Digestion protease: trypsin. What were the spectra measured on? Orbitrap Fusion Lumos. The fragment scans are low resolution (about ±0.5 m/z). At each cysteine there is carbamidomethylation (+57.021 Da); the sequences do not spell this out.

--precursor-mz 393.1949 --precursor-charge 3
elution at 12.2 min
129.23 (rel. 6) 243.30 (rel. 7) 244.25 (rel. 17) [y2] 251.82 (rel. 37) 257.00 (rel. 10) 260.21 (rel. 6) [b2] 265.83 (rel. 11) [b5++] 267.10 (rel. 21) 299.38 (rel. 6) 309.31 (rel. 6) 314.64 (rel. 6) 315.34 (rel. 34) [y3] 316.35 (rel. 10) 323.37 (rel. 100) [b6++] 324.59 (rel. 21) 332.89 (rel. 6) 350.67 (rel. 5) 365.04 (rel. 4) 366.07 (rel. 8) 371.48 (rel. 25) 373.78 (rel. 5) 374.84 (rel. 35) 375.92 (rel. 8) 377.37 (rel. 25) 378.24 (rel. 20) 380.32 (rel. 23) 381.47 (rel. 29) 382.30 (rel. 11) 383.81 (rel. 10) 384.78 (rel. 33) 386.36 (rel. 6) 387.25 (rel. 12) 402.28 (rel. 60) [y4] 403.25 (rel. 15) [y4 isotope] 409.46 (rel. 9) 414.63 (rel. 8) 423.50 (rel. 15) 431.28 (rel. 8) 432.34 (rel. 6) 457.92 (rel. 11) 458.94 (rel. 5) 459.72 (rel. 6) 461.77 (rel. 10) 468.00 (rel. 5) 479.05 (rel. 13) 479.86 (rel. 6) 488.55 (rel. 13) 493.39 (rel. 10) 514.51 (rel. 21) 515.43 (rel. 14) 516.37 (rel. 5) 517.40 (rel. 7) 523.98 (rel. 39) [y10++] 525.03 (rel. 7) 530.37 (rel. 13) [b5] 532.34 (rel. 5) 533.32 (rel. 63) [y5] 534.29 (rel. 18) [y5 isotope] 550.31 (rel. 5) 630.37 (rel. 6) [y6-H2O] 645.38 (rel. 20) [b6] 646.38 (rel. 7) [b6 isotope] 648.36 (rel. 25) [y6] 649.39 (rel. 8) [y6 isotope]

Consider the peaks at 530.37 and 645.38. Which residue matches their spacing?
They sit 115.01 apart, and that matches aspartate (D) (residue mass 115.03).

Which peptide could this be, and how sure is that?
{"MKGNVDMSAPK": "99%"}

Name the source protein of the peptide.
AHNAK nucleoprotein (Ahnak, A0ABK0LFP9), residues 1111 to 1121.

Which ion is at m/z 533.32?
Ion y5 is the peak at m/z 533.32: the last 5 residues (MSAPK), charge 1+.

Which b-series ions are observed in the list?
b2, b5 and b6.